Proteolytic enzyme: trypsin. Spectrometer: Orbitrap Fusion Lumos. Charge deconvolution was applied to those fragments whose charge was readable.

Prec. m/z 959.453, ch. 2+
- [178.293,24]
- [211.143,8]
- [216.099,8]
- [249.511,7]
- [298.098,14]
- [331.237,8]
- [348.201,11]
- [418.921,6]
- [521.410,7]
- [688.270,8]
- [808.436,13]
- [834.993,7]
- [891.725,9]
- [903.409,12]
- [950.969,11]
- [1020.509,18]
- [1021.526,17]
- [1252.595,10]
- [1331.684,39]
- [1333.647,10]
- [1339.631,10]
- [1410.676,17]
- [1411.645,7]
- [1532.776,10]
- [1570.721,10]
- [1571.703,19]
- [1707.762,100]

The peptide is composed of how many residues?
17 amino acid residues.

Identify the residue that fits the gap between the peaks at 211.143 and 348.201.
The match is histidine (H): gap 137.058, residue mass 137.059.

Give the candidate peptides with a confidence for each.
LPHC[Carbamidomethyl]ASMTPDGWSFALK [confident]

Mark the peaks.
b2 (211.143); int(HC[Carbamidomethyl]) (298.098); y3 (331.237); b3 (348.201); y7 (808.436); y9 (1020.509); y11 (1252.595); y12 (1339.631); y13 (1410.676); y14 (1570.721); y15 (1707.762)

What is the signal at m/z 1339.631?
m/z 1339.631 is identified as y12, representing the last 12 residues (SMTPDGWSFALK), charge 1+.

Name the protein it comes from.
Zona occludens protein 1 (Tjp1, B9EHJ3), residues 1632 to 1648.

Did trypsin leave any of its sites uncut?
No missed cleavages.

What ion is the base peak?
m/z 1707.762, ion y15, the last 15 residues (HCASMTPDGWSFALK), charge 1+.